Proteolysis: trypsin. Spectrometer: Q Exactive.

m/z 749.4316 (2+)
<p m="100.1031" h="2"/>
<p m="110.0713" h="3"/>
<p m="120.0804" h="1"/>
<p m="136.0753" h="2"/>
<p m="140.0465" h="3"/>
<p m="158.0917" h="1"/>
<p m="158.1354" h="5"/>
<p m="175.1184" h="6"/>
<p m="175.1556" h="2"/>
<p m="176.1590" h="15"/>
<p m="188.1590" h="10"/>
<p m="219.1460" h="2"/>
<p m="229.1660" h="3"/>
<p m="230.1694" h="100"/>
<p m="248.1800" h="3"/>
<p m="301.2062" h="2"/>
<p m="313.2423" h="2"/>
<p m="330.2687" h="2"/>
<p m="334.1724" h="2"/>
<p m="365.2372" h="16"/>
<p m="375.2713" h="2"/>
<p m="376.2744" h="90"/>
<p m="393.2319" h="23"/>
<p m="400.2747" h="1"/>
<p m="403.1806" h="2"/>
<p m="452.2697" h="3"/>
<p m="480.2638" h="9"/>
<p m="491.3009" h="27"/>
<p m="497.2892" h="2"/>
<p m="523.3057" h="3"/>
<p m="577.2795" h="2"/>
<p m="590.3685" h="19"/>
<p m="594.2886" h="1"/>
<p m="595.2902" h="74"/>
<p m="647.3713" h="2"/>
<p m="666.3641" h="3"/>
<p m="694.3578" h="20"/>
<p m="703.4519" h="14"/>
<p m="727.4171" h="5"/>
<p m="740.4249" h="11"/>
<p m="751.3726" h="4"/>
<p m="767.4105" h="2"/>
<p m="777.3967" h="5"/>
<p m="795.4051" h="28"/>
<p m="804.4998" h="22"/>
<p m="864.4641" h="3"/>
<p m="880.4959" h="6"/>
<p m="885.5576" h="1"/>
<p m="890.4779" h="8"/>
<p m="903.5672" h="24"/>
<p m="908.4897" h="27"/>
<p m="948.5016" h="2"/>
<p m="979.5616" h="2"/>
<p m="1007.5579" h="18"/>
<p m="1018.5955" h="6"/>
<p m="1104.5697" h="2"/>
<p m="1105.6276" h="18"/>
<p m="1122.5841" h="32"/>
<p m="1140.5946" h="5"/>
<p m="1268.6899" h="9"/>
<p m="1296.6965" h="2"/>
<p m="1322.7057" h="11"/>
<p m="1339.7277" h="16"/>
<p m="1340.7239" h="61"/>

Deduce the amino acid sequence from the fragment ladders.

Charge 2+ and m/z 749.4316 put the neutral mass of the precursor at 1496.849 Da.

y series from the C-terminal end, starting value H2O + H+ (19.018):
y1 376.2744: +357.2566 = K(+229.16)
y2 491.3009: +115.0265 = D
y3 590.3685: +99.0676 = V
y4 703.4519: +113.0834 = L/I
y5 804.4998: +101.0479 = T
y6 903.5672: +99.0674 = V
y7 1018.5955: +115.0283 = D
y8 1105.6276: +87.0321 = S
Between the last y ion and the whole peptide (MH+): 392.23 = Y with the terminal +229.16

b ladder from the N-terminus, baseline proton = 1.007:
b1 393.2319: +392.2246 = Y with the terminal +229.16
b2 480.2638: +87.0319 = S
b3 595.2902: +115.0264 = D
b4 694.3578: +99.0676 = V
b5 795.4051: +101.0473 = T
b6 908.4897: +113.0846 = L/I
b7 1007.5579: +99.0682 = V
b8 1122.5841: +115.0262 = D
From the last b ion to the whole peptide (MH+ - H2O): 357.26 = K(+229.16)

The peptide comes out as (+229.16)-YSDVTLVDK(+229.16), calculated mass 1496.849 Da. Note that the steps do not separate L from I.

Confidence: 99%
Peak identities: 376.2744 is y1, 491.3009 is y2, 590.3685 is y3, 703.4519 is y4, 804.4998 is y5, 903.5672 is y6, 1018.5955 is y7, 1105.6276 is y8, 393.2319 is b1, 480.2638 is b2, 595.2902 is b3, 694.3578 is b4, 795.4051 is b5, 908.4897 is b6, 1007.5579 is b7, 1122.5841 is b8, 885.5576 is y6-H2O, 577.2795 is b3-H2O, 777.3967 is b5-H2O, 890.4779 is b6-H2O, 1104.5697 is b8-H2O, 365.2372 is a1, 452.2697 is a2, 666.3641 is a4, 767.4105 is a5, 880.4959 is a6, 979.5616 is a7, 740.4249 is prec-H2O^2, 403.1806 is SDVT internal, 136.0753 is imm(Y), 230.1694 is cleaved tag